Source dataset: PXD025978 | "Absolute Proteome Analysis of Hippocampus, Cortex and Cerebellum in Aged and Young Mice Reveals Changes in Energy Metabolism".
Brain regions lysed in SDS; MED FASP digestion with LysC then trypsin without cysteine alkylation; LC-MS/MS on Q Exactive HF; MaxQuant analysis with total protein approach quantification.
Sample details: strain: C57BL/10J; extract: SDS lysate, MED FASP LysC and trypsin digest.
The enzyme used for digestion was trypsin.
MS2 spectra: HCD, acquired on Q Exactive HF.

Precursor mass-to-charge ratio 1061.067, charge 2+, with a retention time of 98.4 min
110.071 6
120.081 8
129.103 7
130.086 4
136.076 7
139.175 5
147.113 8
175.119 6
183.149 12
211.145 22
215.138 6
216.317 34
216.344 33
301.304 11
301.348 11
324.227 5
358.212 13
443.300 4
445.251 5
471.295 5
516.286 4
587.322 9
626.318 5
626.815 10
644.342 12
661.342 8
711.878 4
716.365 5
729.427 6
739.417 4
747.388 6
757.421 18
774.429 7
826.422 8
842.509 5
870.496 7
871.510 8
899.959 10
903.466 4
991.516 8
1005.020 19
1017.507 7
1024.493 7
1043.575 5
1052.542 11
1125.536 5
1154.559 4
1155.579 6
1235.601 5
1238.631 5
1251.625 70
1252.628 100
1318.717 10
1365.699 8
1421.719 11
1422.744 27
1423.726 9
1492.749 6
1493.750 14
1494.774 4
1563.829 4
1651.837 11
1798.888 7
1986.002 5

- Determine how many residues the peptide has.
  20 amino acid residues.

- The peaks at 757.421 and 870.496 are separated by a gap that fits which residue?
  Subtraction gives 113.075, which matches the residue mass of leucine or isoleucine (L/I) (113.084).

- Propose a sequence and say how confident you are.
  1. IPIFSAAGLPHNEIAAQICR 99%

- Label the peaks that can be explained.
    175.119 y1 +R
  661.342 y6
  774.429 y7 +I
  903.466 y8 +E
  1017.507 y9 +N
  1154.559 y10 +H
  1251.625 y11 +P
  626.318 y11 2+
  1421.719 y13 +GL
  1492.749 y14 +A
  1563.829 y15 +A
  211.145 b2 +IP
  324.227 b3 +I
  471.295 b4 +F
  757.421 b8
  870.496 b9 +L
  739.417 b8-H2O
  183.149 a2
  443.300 a4
  729.427 a8
  842.509 a9
  1052.542 precursor-NH3 2+
  358.212 internal PIF
  110.071 imm. H
  120.081 imm. F
  1252.628 y11 isotope

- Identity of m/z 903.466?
  The ion y8 accounts for m/z 903.466: the last 8 residues (EIAAQICR), charge 1+.

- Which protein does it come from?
  V-type proton ATPase subunit B, kidney isoform (Atp6v1b1, Q91YH6), residues 183 to 202 (shared; other genes: 1).